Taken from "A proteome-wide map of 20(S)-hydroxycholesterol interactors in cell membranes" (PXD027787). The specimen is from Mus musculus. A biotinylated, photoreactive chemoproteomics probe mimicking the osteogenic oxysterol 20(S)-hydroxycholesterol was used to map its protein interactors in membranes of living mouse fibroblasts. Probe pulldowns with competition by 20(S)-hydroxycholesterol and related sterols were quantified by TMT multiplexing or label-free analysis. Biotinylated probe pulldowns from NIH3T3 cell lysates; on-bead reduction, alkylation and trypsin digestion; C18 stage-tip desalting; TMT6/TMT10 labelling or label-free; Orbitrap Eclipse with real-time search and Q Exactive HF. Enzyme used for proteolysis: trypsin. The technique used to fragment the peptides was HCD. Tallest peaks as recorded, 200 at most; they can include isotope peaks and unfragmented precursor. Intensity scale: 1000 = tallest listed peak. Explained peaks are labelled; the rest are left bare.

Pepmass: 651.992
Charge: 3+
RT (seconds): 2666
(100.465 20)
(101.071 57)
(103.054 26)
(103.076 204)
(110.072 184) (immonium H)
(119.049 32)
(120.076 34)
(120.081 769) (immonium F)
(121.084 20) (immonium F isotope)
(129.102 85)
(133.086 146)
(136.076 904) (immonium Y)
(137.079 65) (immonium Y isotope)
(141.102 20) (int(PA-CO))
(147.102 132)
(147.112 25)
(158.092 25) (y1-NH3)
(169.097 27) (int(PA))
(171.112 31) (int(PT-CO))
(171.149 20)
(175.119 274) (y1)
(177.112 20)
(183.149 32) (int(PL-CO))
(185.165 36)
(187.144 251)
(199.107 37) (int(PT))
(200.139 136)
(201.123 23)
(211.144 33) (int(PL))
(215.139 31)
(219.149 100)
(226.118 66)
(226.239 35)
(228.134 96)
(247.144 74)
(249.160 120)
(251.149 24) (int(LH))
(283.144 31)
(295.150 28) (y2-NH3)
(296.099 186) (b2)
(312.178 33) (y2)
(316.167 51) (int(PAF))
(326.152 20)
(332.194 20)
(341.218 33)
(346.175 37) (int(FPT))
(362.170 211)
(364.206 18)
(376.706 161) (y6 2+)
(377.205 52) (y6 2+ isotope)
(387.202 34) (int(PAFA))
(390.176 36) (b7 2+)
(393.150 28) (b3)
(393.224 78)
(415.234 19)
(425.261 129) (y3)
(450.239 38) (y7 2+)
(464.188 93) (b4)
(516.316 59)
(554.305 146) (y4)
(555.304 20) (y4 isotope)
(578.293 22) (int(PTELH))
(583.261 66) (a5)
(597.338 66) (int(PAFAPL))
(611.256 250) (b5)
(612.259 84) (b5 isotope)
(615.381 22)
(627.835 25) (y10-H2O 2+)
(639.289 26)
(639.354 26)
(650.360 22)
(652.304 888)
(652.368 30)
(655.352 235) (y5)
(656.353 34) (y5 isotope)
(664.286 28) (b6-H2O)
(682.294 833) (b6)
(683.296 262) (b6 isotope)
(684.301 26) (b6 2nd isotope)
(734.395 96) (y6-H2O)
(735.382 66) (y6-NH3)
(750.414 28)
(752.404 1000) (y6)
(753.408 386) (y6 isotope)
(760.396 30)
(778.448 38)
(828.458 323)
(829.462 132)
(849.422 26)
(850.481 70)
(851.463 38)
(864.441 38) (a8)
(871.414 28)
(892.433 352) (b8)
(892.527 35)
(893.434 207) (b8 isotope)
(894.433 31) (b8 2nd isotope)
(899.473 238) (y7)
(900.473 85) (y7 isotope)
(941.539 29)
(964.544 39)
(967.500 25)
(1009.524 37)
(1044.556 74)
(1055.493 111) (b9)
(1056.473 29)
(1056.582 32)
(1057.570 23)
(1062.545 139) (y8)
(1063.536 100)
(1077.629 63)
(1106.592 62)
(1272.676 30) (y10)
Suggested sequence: (+43.01)-DHPAFAPLYFPTELHR
ID confidence: highly likely
PTMs: carbamylation on the N-terminus
Formula: C92H128N24O24
Monoisotopic mass: 1952.9533 Da
Matched intensity: 64%
Protein: Heme oxygenase 2 (Hmox2, O70252)
Protein positions: 89-104
Neutral mass: 1952.954 Da